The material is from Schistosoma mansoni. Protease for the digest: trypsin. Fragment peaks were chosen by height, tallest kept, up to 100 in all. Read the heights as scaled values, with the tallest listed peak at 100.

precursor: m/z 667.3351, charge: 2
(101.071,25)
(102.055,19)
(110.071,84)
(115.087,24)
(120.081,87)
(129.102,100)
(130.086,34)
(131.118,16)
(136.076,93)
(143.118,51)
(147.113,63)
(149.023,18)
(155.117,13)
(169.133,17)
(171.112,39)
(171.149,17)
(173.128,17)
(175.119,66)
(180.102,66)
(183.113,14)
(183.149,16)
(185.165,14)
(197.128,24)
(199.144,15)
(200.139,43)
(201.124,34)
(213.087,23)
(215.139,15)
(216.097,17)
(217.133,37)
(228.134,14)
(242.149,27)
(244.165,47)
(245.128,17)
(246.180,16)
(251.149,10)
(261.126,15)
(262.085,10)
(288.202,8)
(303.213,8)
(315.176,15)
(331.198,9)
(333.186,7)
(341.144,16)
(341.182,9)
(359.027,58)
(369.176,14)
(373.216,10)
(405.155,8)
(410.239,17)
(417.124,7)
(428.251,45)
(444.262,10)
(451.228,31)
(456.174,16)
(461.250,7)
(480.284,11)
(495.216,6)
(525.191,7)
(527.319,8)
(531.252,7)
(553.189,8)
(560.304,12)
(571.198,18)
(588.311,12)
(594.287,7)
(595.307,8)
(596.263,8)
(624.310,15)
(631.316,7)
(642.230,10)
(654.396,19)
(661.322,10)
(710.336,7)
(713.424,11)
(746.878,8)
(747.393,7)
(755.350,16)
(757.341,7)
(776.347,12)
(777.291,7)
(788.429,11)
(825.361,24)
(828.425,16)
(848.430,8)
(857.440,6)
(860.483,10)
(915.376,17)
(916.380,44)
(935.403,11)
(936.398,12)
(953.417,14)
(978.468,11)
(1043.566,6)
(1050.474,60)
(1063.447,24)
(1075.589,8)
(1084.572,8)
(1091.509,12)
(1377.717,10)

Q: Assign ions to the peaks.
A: {"129.10": "y1-H2O", "136.08": "immonium Y", "147.11": "y1", "1050.47": "y9", "143.12": "a2", "171.11": "b2", "130.09": "y1-NH3", "101.07": "immonium Q", "825.36": "y7", "571.20": "int. PQDDD", "341.14": "int. PQD", "456.17": "int. PQDD", "246.18": "y2", "953.42": "y8", "936.40": "y8-NH3", "480.28": "y4", "935.40": "y8-H2O", "595.31": "y5", "710.34": "y6", "417.12": "int. DDDA"}

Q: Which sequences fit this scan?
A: GIIPQDDDAYVK (99%)

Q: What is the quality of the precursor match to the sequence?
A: Taking 667.3353 as the calculated m/z, the error equals -0.4 ppm.

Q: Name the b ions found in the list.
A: b2.

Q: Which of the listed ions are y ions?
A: y1, y2, y4, y5, y6, y7, y8 and y9.